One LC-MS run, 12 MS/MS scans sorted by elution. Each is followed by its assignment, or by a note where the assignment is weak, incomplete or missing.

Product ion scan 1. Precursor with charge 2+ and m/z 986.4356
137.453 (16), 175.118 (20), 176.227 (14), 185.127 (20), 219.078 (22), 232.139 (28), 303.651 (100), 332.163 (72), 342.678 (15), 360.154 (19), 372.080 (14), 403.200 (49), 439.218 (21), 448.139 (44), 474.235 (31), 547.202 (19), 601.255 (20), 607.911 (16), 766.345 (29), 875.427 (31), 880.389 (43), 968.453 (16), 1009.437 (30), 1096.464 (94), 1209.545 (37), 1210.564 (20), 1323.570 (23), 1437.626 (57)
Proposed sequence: ALM(+15.99)AMNNLSENYENQGR isolated at M+1 (0.99)
Calculated mass: 1969.8622 Da
Order not fixed by the main ion series: A1-L2, Y12-E13, N14-Q15
Fragment matches:
137.453 16 none
175.118 20 y1
176.227 14 none
185.127 20 b2
219.078 22 internal M(+15.99)A
232.139 28 y2
303.651 100 none
332.163 72 b3
342.678 15 none
360.154 19 none
372.080 14 none
403.200 49 b4
439.218 21 none
448.139 44 none
474.235 31 y4
547.202 19 none
601.255 20 none
607.911 16 none
766.345 29 y6
875.427 31 none
880.389 43 y7
968.453 16 none
1009.437 30 y8
1096.464 94 y9
1209.545 37 y10
1210.564 20 none
1323.570 23 y11
1437.626 57 y12

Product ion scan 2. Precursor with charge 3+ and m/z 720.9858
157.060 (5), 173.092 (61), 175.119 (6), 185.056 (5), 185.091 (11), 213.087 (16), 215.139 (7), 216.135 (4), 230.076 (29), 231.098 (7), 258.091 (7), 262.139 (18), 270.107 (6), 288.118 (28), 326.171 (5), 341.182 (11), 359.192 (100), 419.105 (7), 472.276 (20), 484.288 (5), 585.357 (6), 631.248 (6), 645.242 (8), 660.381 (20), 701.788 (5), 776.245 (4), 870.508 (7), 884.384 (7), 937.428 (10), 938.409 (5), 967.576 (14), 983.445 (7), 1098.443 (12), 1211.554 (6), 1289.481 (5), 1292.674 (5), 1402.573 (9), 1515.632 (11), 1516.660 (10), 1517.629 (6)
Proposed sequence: TADPC(+57.02)C(+57.02)YGHTQ(+0.98)FHLLPDK (0.40); TADPC(+57.02)C(+57.02)YGHTQFHLLPDK isolated at M+1 (0.25); something unlisted (0.35)
Deamidation and a 13C precursor both add about 1 Da.
Fragment matches under the best match:
157.060 5 none
173.092 61 b2
175.119 6 none
185.056 5 none
185.091 11 internal DP-CO
213.087 16 internal DP
215.139 7 none
216.135 4 none
230.076 29 none
231.098 7 internal TQ(+0.98)
258.091 7 internal PC(+57.02)
262.139 18 y2
270.107 6 b3-H2O
288.118 28 b3
326.171 5 internal LPD
341.182 11 y3-H2O
359.192 100 y3
419.105 7 none
472.276 20 y4
484.288 5 none
585.357 6 y5
631.248 6 none
645.242 8 none
660.381 20 none
701.788 5 none
776.245 4 none
870.508 7 none
884.384 7 none
937.428 10 y15++
938.409 5 none
967.576 14 none
983.445 7 none
1098.443 12 none
1211.554 6 none
1289.481 5 none
1292.674 5 none
1402.573 9 none
1515.632 11 none
1516.660 10 none
1517.629 6 none

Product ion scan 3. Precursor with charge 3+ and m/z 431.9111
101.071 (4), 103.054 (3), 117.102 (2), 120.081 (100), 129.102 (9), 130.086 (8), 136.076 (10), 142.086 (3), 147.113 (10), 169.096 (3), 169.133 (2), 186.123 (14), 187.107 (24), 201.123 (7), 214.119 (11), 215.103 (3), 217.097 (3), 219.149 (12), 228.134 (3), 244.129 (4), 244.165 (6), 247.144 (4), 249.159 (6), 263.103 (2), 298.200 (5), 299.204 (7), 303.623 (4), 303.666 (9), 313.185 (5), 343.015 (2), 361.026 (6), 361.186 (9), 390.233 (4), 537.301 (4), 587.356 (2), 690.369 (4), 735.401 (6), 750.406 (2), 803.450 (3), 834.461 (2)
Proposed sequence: FVNVVPTFGK(+58.01)K (0.75); something unlisted (0.25)
Fragment matches:
101.071 4 none
103.054 3 none
117.102 2 none
120.081 100 imm. F
129.102 9 y1-H2O
130.086 8 y1-NH3
136.076 10 none
142.086 3 none
147.113 10 y1
169.096 3 none
169.133 2 none
186.123 14 internal VN-CO
187.107 24 y3-NH3++
201.123 7 none
214.119 11 internal VN
215.103 3 none
217.097 3 none
219.149 12 a2
228.134 3 none
244.129 4 internal GK(+58.01)
244.165 6 none
247.144 4 b2
249.159 6 none
263.103 2 none
298.200 5 none
299.204 7 none
303.623 4 none
303.666 9 none
313.185 5 internal VNV
343.015 2 none
361.026 6 none
361.186 9 b3
390.233 4 y3
537.301 4 y4
587.356 2 none
690.369 4 none
735.401 6 y6
750.406 2 none
803.450 3 none
834.461 2 y7

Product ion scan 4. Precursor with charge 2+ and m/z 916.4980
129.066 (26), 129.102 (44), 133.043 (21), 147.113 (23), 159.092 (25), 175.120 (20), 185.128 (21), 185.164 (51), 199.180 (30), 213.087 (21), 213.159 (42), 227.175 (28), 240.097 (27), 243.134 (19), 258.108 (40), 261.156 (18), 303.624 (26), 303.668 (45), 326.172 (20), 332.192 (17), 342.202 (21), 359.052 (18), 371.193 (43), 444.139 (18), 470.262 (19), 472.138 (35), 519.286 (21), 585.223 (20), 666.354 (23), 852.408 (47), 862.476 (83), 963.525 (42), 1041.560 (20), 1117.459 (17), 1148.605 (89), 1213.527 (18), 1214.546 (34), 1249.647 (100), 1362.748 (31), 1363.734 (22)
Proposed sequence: VLEQLTGQTPVFSK(+58.01)AR (0.70); something unlisted (0.30)
Fragment matches:
129.066 26 none
129.102 44 none
133.043 21 none
147.113 23 none
159.092 25 none
175.120 20 y1
185.128 21 none
185.164 51 a2
199.180 30 none
213.087 21 none
213.159 42 b2
227.175 28 none
240.097 27 internal EQ-H2O
243.134 19 internal LE
258.108 40 internal EQ
261.156 18 none
303.624 26 none
303.668 45 none
326.172 20 none
332.192 17 none
342.202 21 b3
359.052 18 none
371.193 43 internal LEQ
444.139 18 none
470.262 19 b4
472.138 35 none
519.286 21 y4
585.223 20 none
666.354 23 y5
852.408 47 none
862.476 83 y7
963.525 42 y8
1041.560 20 none
1117.459 17 none
1148.605 89 y10
1213.527 18 none
1214.546 34 none
1249.647 100 y11
1362.748 31 y12
1363.734 22 none

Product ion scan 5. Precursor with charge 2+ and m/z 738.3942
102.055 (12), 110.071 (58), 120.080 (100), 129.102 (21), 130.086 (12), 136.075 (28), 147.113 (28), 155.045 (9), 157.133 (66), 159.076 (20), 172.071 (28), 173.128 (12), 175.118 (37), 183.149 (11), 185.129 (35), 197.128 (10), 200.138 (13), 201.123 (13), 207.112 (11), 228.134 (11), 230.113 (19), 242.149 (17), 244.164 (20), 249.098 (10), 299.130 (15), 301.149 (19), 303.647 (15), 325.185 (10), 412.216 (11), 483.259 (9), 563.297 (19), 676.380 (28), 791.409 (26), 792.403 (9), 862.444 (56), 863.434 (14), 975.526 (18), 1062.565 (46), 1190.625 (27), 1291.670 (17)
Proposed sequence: AITGASLADIMAK(+58.01)R (0.70); something unlisted (0.30)
Fragment matches:
102.055 12 none
110.071 58 none
120.080 100 none
129.102 21 none
130.086 12 none
136.075 28 none
147.113 28 none
155.045 9 none
157.133 66 a2
159.076 20 internal TG
172.071 28 none
173.128 12 internal SL-CO
175.118 37 y1
183.149 11 none
185.129 35 b2
197.128 10 none
200.138 13 none
201.123 13 internal SL
207.112 11 none
228.134 11 none
230.113 19 internal TGA
242.149 17 none
244.164 20 none
249.098 10 none
299.130 15 none
301.149 19 none
303.647 15 none
325.185 10 b4-H2O
412.216 11 none
483.259 9 b6-H2O
563.297 19 y4
676.380 28 y5
791.409 26 y6
792.403 9 none
862.444 56 y7
863.434 14 none
975.526 18 y8
1062.565 46 y9
1190.625 27 y11
1291.670 17 y12

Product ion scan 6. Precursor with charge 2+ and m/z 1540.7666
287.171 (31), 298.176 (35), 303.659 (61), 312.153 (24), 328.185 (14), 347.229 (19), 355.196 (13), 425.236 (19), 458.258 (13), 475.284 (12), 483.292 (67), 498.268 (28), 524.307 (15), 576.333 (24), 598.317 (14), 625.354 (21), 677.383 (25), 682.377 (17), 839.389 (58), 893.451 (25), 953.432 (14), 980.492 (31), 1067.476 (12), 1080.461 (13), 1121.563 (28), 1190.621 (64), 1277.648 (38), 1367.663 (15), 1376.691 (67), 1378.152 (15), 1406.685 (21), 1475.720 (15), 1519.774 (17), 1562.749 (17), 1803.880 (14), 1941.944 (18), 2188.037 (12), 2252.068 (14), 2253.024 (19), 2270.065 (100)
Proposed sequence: VIDPVTGKPC(+57.02)AGTTYLESPLSSETTQLSK isolated at M+1 (0.99)
Calculated mass: 3078.5431 Da
Order not fixed by the main ion series: V1-D3, P9-A11, G12-Y15, P19-L20, S22-E23, L27-K29
Fragment matches:
287.171 31 internal TGK
298.176 35 internal PVT
303.659 61 none
312.153 24 internal DPV
328.185 14 b3
347.229 19 y3
355.196 13 internal PVTG
425.236 19 b4
458.258 13 y4-NH3
475.284 12 y4
483.292 67 internal PVTGK
498.268 28 none
524.307 15 b5
576.333 24 y5
598.317 14 none
625.354 21 b6
677.383 25 y6
682.377 17 b7
839.389 58 none
893.451 25 y8
953.432 14 none
980.492 31 y9
1067.476 12 none
1080.461 13 none
1121.563 28 b11-NH3
1190.621 64 y11
1277.648 38 y12
1367.663 15 y26-H2O++
1376.691 67 y26++
1378.152 15 none
1406.685 21 y13
1475.720 15 none
1519.774 17 y14
1562.749 17 none
1803.880 14 none
1941.944 18 y18
2188.037 12 none
2252.068 14 y21-H2O
2253.024 19 y21-NH3
2270.065 100 y21

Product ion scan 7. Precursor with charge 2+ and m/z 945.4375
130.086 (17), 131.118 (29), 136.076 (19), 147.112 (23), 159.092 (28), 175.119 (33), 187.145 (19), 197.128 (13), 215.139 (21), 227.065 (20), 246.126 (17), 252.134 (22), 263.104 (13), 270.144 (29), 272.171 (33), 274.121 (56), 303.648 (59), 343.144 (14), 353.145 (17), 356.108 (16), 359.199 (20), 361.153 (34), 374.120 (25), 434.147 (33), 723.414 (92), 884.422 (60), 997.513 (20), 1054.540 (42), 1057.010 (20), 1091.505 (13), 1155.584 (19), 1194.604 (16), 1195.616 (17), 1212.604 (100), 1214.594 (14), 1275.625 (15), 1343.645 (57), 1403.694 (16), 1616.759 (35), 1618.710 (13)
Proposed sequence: no confident match

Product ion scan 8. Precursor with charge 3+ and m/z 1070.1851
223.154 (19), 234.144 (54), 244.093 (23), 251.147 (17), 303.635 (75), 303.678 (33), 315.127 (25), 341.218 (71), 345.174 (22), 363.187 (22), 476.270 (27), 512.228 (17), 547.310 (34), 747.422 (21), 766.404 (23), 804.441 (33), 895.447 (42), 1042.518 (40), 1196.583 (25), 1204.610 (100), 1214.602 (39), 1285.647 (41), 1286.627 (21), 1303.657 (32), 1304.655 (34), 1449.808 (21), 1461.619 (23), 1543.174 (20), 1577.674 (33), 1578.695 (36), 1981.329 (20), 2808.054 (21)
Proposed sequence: HILSSVEEFTAAQDSSAMVGEDVGSLALESK isolated at M+1 (0.90)
Calculated mass: 3206.5289 Da
Order not fixed by the main ion series: H1-I2, L3-E7, T10-A11, Q13-M18, G20-V23, S25-L26, S30-K31
Fragment matches:
223.154 19 a2
234.144 54 y2
244.093 23 internal QD
251.147 17 b2
303.635 75 none
303.678 33 none
315.127 25 internal AQD
341.218 71 none
345.174 22 y3-H2O
363.187 22 y3
476.270 27 y4
512.228 17 none
547.310 34 y5
747.422 21 y7
766.404 23 b7
804.441 33 y8
895.447 42 b8
1042.518 40 b9
1196.583 25 b11-H2O
1204.610 100 y12
1214.602 39 b11
1285.647 41 b12
1286.627 21 y13-NH3
1303.657 32 y13
1304.655 34 y13 M+1
1449.808 21 none
1461.619 23 none
1543.174 20 none
1577.674 33 none
1578.695 36 none
1981.329 20 none
2808.054 21 none

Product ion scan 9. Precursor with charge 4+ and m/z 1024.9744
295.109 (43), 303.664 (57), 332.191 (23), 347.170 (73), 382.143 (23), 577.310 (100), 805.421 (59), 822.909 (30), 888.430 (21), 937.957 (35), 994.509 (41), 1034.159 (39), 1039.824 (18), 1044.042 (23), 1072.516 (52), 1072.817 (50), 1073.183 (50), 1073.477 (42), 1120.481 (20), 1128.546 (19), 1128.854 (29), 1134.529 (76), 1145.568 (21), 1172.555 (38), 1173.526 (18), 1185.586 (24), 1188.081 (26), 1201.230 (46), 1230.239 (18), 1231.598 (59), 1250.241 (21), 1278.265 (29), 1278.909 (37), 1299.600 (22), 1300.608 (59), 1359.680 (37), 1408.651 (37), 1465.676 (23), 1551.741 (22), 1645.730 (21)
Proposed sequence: AQFM(+15.99)SLWDGLDTDHSC(+57.02)QVIVMGATNRPQDLDSAIMR isolated at M+2 (0.70); AQFMSLW(+15.99)DGLDTDHSC(+57.02)QVIVMGATNRPQDLDSAIMR isolated at M+2 (0.20)
The fragments leave the site open.
Fragment matches under the best match:
295.109 43 internal FM(+15.99)
303.664 57 none
332.191 23 none
347.170 73 b3
382.143 23 internal FM(+15.99)S
577.310 100 y5
805.421 59 y7
822.909 30 y15++
888.430 21 y16++
937.957 35 y17++
994.509 41 y18++
1034.159 39 y28+++
1039.824 18 none
1044.042 23 y19++
1072.516 52 none
1072.817 50 none
1073.183 50 none
1073.477 42 none
1120.481 20 none
1128.546 19 none
1128.854 29 none
1134.529 76 y30+++
1145.568 21 y10
1172.555 38 none
1173.526 18 b31+++
1185.586 24 none
1188.081 26 y21++
1201.230 46 y32+++
1230.239 18 none
1231.598 59 y22++
1250.241 21 y33+++
1278.265 29 none
1278.909 37 none
1299.600 22 none
1300.608 59 none
1359.680 37 none
1408.651 37 none
1465.676 23 y26++
1551.741 22 none
1645.730 21 b29++

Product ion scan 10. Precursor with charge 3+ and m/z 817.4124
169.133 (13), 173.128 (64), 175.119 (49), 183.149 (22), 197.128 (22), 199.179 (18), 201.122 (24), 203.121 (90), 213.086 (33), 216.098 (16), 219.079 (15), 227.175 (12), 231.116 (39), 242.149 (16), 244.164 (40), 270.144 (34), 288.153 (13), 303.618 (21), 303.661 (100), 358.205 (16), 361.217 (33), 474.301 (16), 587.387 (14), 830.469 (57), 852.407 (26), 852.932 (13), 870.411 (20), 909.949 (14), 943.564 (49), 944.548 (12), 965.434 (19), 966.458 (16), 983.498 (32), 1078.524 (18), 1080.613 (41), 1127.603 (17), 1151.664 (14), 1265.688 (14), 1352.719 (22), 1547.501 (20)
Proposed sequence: VMSSLLDM(+15.99)GFSNAHINELLSVR isolated at M+1 (0.99)
Calculated mass: 2448.2141 Da
Order not fixed by the main ion series: V1-M2, S3-L6, D7-F10, N16-E17, S20-V21
Fragment matches:
169.133 13 none
173.128 64 internal SL-CO
175.119 49 y1
183.149 22 none
197.128 22 none
199.179 18 internal LL-CO
201.122 24 internal SL
203.121 90 a2
213.086 33 none
216.098 16 none
219.079 15 internal MS
227.175 12 internal LL
231.116 39 b2
242.149 16 none
244.164 40 none
270.144 34 internal SSL-H2O
288.153 13 internal SSL
303.618 21 none
303.661 100 none
358.205 16 none
361.217 33 y3
474.301 16 y4
587.387 14 y5
830.469 57 y7
852.407 26 none
852.932 13 none
870.411 20 none
909.949 14 y16++
943.564 49 y8
944.548 12 none
965.434 19 none
966.458 16 none
983.498 32 none
1078.524 18 none
1080.613 41 y9
1127.603 17 none
1151.664 14 y10
1265.688 14 y11
1352.719 22 y12
1547.501 20 none

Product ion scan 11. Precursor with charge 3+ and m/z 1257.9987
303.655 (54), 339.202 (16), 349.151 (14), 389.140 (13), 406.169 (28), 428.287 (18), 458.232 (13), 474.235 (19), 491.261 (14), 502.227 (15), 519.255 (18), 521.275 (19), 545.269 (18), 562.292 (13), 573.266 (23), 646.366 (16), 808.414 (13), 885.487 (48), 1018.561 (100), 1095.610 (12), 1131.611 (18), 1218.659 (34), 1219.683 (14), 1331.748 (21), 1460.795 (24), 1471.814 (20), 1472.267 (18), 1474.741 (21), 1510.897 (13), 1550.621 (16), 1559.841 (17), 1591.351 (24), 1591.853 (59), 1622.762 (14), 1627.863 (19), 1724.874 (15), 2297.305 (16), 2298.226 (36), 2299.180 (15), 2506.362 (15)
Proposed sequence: NSFGLAPAAPLQVHAPLSPN(+0.98)QTVEISLPLSTVGSVMK (0.60); NSFGLAPAAPLQVHAPLSPNQ(+0.98)TVEISLPLSTVGSVMK (0.20); something unlisted (0.20)
The fragments leave the site open.
Fragment matches under the best match:
303.655 54 none
339.202 16 internal PLQ
349.151 14 b3
389.140 13 b4-NH3
406.169 28 b4
428.287 18 none
458.232 13 none
474.235 19 none
491.261 14 a5
502.227 15 b5-NH3
519.255 18 b5
521.275 19 y5
545.269 18 none
562.292 13 none
573.266 23 b6-NH3
646.366 16 internal PLQVHA
808.414 13 y8
885.487 48 none
1018.561 100 y10
1095.610 12 none
1131.611 18 none
1218.659 34 y12
1219.683 14 none
1331.748 21 y13
1460.795 24 y14
1471.814 20 none
1472.267 18 y28++
1474.741 21 none
1510.897 13 none
1550.621 16 none
1559.841 17 y15
1591.351 24 none
1591.853 59 y31++
1622.762 14 none
1627.863 19 none
1724.874 15 none
2297.305 16 none
2298.226 36 y22
2299.180 15 none
2506.362 15 y24

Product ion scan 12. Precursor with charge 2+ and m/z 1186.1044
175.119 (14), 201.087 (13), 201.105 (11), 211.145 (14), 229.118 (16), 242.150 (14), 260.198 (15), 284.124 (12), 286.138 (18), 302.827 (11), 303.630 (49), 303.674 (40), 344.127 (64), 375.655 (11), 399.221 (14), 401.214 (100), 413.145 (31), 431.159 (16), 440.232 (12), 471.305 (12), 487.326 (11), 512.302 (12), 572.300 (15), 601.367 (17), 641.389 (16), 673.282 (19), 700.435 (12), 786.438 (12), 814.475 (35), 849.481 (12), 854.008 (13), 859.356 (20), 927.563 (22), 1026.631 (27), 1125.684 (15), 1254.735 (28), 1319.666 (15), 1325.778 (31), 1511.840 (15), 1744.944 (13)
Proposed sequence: DAPMDSIEWAEVVINVNNILK isolated at M+1 (0.99)
Calculated mass: 2369.1937 Da
Order not fixed by the main ion series: D1-P3, M4-E8, N18-I19, L20-K21
Fragment matches:
175.119 14 none
201.087 13 none
201.105 11 none
211.145 14 none
229.118 16 none
242.150 14 none
260.198 15 y2
284.124 12 b3
286.138 18 none
302.827 11 none
303.630 49 none
303.674 40 none
344.127 64 internal PMD
375.655 11 none
399.221 14 internal AEVV
401.214 100 none
413.145 31 none
431.159 16 internal PMDS
440.232 12 none
471.305 12 none
487.326 11 y4
512.302 12 none
572.300 15 none
601.367 17 y5
641.389 16 none
673.282 19 internal PMDSIE
700.435 12 y6
786.438 12 none
814.475 35 y7
849.481 12 none
854.008 13 none
859.356 20 b8
927.563 22 y8
1026.631 27 y9
1125.684 15 y10
1254.735 28 y11
1319.666 15 none
1325.778 31 y12
1511.840 15 y13
1744.944 13 none

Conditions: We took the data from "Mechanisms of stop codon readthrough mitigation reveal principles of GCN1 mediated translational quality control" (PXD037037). Species in the dataset: Caenorhabditis elegans and Homo sapiens. Proteins were proteolysed with trypsin. The instrument was Q Exactive HF, and the fragmentation method was HCD.